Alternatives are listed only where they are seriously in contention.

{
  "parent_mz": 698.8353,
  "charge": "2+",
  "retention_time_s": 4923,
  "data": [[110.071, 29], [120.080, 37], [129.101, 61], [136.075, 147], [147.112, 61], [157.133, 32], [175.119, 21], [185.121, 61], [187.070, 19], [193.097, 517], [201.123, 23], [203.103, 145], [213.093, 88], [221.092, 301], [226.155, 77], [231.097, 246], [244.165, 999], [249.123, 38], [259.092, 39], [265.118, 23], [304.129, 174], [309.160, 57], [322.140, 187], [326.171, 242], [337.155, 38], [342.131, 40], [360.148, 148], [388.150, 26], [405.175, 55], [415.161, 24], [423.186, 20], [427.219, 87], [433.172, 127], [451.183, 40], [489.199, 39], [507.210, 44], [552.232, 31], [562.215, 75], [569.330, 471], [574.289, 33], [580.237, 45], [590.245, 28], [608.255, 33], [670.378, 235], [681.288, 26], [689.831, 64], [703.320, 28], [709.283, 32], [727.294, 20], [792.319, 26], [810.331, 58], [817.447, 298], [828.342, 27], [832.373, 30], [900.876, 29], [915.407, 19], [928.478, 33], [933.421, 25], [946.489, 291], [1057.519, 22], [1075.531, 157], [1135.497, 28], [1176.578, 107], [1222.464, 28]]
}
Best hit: GYTEEFTPIDPK (0.99)
Modified residues: none | Molecular formula: C64H93N13O22 | Theoretical neutral mass: 1395.6558 Da | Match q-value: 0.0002 | Measured neutral mass: 1395.656 Da
Peak labels:
  147.112 y1
  244.165 y2
  569.330 y5
  670.378 y6
  817.447 y7
  946.489 y8
  1075.531 y9
  1176.578 y10
  221.092 b2
  322.140 b3
  451.183 b4
  727.294 b6
  828.342 b7
  129.101 y1-H2O
  226.155 y2-H2O
  928.478 y8-H2O
  1057.519 y9-H2O
  304.129 b3-H2O
  433.172 b4-H2O
  562.215 b5-H2O
  709.283 b6-H2O
  810.331 b7-H2O
  1135.497 b10-H2O
  193.097 a2
  423.186 a4
  689.831 precursor-H2O++
  203.103 TE-CO internal
  231.097 TE internal
  249.123 FT internal
  259.092 EE internal
  265.118 YT internal
  326.171 PID internal
  427.219 TPID internal
  507.210 TEEF internal
  120.080 immonium F
  136.075 immonium Y

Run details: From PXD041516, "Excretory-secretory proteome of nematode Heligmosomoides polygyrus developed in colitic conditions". Sample from Heligmosomoides polygyrus bakeri. Conditions of this sample: material: excretory-secretory products; time: L4 stage (6 days post infection). The protein sample was treated with trypsin for digestion. Acquisition instrument: LTQ Orbitrap Elite.